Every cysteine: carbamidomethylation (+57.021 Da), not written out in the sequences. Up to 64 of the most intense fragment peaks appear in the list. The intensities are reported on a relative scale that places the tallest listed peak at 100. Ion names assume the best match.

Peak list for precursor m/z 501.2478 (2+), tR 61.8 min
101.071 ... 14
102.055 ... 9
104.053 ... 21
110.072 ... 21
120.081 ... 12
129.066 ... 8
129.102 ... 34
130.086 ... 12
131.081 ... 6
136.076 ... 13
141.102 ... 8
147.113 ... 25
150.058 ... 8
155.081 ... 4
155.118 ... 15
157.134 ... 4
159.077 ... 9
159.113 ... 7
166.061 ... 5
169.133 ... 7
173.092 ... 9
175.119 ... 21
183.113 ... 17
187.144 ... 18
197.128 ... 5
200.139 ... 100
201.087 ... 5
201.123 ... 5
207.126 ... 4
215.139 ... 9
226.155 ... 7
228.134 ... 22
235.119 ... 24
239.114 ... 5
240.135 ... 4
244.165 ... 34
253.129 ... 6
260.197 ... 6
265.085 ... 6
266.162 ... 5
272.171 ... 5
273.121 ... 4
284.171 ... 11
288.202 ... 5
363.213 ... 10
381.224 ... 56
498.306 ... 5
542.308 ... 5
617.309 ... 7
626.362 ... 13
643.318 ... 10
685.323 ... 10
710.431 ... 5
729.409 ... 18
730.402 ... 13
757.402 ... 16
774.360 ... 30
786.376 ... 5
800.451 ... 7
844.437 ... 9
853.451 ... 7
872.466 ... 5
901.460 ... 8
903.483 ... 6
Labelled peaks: y1 147.113; y2 284.171; y3 381.224; y5 643.318; y6 774.360; b2 228.134; y1-H2O 129.102; y1-NH3 130.086; y2-H2O 266.162; y3-H2O 363.213; a2 200.139; immonium M 104.053; immonium H 110.072; immonium F 120.081
ID: NIMFDPHK
Estimated confidence: 0.99
Lower-ranked matches: -
Formula: C45H68N12O12S | Theoretical neutral mass: 1000.4800 Da | Precursor error: +1.0 ppm | Share of listed intensity explained: 45% | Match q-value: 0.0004 | Specificity: one end was not made by the enzyme | Order taken from the database: N1-I2, F4-D5

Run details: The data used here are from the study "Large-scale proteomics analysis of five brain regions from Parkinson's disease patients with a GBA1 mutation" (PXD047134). Species: Homo sapiens. Sample conditions: material: brain tissue; clinical group: idiopathic Parkinson's disease. Digestion enzyme: trypsin. Instrument used: Q Exactive HF. Fragmentation used: HCD.